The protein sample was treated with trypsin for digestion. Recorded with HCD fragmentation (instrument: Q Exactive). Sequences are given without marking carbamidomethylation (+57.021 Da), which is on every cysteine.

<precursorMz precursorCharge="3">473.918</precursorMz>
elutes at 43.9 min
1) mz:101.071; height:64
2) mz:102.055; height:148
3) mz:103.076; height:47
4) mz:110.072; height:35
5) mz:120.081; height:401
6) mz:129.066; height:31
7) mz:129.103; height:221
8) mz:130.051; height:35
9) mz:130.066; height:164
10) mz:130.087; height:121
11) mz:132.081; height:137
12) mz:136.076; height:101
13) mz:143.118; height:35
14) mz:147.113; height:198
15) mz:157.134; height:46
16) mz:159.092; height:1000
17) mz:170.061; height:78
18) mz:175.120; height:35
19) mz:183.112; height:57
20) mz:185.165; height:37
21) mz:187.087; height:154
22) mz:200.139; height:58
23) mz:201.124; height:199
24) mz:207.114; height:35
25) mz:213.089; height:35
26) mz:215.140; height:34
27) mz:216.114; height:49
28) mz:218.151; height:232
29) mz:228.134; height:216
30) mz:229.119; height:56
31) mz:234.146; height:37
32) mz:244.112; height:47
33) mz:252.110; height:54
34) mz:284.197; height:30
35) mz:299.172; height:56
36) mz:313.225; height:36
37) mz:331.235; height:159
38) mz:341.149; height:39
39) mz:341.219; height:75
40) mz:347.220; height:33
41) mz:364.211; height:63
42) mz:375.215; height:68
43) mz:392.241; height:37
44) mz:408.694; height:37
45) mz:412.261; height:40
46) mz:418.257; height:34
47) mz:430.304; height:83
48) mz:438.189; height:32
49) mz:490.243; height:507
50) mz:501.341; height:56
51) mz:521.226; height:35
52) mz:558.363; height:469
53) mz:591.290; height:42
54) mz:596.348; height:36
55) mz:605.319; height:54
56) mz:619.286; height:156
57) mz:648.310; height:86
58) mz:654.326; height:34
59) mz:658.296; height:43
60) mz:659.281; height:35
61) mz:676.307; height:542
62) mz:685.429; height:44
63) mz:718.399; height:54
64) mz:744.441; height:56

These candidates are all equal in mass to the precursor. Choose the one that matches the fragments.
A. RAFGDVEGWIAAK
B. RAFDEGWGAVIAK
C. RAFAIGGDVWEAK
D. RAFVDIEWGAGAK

B - RAFDEGWGAVIAK. Matched b and y ions by option: 3 for A, 11 for B, 3 for C and 3 for D.

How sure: 99%
Peak identities: 101.071 (int(GA-28)), 102.055 (immonium E), 120.081 (immonium F), 129.066 (int(GA)), 129.103 (y1-18), 130.087 (y1-17), 147.113 (y1), 159.092 (immonium W), 200.139 (y2-18), 201.124 (y2-17), 218.151 (y2), 228.134 (int(GAV)), 284.197 (int(AVI)), 313.225 (y3-18), 331.235 (y3), 341.219 (int(GAVI)), 347.220 (a3), 364.211 (y7-17^2), 375.215 (b3), 430.304 (y4), 490.243 (b4), 501.341 (y5), 558.363 (y6), 591.290 (a5), 619.286 (b5), 648.310 (a6), 658.296 (b6-18), 659.281 (b6-17), 676.307 (b6), 744.441 (y7)